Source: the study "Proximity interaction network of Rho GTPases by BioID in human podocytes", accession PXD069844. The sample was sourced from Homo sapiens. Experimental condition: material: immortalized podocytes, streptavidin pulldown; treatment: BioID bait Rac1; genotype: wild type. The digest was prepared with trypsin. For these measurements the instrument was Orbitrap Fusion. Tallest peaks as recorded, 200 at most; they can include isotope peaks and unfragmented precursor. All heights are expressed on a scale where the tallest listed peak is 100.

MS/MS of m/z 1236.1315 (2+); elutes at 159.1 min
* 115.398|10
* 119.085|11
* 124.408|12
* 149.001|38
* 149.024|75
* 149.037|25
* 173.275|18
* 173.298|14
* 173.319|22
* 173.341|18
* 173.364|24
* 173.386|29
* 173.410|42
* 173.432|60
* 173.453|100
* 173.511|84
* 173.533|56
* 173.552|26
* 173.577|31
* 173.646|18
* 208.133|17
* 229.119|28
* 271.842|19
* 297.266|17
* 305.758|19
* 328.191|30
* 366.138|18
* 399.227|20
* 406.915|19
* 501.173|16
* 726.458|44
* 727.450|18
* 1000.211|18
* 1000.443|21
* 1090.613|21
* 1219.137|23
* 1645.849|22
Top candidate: DLVAQTAQPDQPNYGFPLDLLR
Reliability: tentative
Fragment ions: b(2) (229.119); b(3) (328.191); b(4) (399.227); y(6) (726.458)